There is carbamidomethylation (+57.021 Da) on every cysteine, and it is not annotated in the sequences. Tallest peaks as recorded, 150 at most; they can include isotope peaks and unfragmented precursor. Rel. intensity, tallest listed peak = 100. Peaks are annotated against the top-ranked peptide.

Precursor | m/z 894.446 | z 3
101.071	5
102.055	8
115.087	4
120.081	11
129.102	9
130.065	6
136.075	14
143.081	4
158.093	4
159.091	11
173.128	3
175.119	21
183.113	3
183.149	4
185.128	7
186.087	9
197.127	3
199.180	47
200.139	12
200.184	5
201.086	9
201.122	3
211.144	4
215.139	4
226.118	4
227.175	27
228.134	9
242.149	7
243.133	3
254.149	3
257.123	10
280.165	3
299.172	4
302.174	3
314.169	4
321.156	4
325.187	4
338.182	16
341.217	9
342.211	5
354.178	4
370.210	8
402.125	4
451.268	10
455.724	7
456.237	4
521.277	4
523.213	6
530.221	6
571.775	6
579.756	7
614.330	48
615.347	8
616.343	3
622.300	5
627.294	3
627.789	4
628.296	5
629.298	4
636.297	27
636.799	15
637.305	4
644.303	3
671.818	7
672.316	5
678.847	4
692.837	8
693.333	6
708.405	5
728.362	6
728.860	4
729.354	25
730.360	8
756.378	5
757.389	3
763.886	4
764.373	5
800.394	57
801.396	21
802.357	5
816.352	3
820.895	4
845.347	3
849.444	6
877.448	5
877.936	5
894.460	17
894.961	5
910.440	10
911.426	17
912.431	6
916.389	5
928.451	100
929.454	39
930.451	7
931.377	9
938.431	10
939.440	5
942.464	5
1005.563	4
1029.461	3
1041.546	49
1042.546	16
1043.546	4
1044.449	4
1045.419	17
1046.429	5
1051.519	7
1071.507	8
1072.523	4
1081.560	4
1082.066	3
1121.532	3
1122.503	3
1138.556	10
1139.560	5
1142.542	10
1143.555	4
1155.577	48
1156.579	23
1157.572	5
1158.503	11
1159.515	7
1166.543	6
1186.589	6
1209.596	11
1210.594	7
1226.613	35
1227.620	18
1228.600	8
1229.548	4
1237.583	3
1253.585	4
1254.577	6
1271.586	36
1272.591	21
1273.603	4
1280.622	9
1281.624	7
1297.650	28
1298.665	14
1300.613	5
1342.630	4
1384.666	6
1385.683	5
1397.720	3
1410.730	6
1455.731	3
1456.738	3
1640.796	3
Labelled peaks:
y1	175.12
y2	338.18
y3	451.27
y4	614.33
y5	729.35
y6	800.39
y7	928.45
y8	1041.55
y8++	521.28
y9	1155.58
y10	1226.61
y11	1297.65
y12	1410.73
b2	227.18
b3	341.22
b4	456.24
b6	628.30
b7	756.38
b8	942.46
b9	1071.51
b10	1142.54
b10++	571.78
b11	1271.59
b11++	636.30
b12	1384.67
b12++	692.84
b13	1455.73
b13++	728.36
b14++	763.89
b15	1640.80
b15++	820.90
b16++	877.45
y1-NH3	158.09
y2-NH3	321.16
y7-H2O	910.44
y7-NH3	911.43
y7-H2O++	455.72
y9-NH3	1138.56
y10-NH3	1209.60
y11-NH3	1280.62
b11-H2O	1253.59
b11-NH3	1254.58
b11-H2O++	627.29
b11-NH3++	627.79
a2	199.18
internal-AA-CO	115.09
internal-AA	143.08
internal-IA	185.13
internal-AN	186.09
internal-LN-CO	200.14
internal-EA	201.09
internal-EI-CO	215.14
internal-LN	228.13
internal-IQ	242.15
internal-EI	243.13
internal-AAN	257.12
internal-ANI	299.17
internal-AEI	314.17
internal-IAAN	370.21
internal-NN[Deamidated]GD	402.13
imm. Q	101.07
imm. E	102.06
imm. Y	136.08
imm. W	159.09
a2 isotope	200.18
b6 isotope	629.30
b11++ isotope	636.80
b11++ 2nd isotope	637.31
b12++ isotope	693.33
b13++ isotope	728.86
y5 isotope	730.36
y6 isotope	801.40
y7-NH3 isotope	912.43
y7 isotope	929.45
y7 2nd isotope	930.45
y8 isotope	1042.55
y8 2nd isotope	1043.55
y9-NH3 isotope	1139.56
b10 isotope	1143.56
y9 isotope	1156.58
y9 2nd isotope	1157.57
y10-NH3 isotope	1210.59
y10 isotope	1227.62
b11 isotope	1272.59
b11 2nd isotope	1273.60
y11-NH3 isotope	1281.62
b13 isotope	1456.74
Top hit: LLNN[Deamidated]GDKWEAEIAANIQADYLYR, 0.95
Modified residues: deamidation on N4
Chemical formula: C120H181N31O39
Calculated monoisotopic mass: 2680.3133 Da
Explained intensity: 77%
Backbone bonds with an ion: 20 of 22
Protein: NADH dehydrogenase [ubiquinone] iron-sulfur protein 8, mitochondrial (Ndufs8, Q8K3J1)
Residues: 190-212
Protein's organism: Mus musculus
Precursor neutral mass: 2680.316 Da
Residues the ladder does not order: G5-D6

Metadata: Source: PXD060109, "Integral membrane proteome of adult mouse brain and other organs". The sample originates from Mus musculus. Protein digestion was performed with trypsin.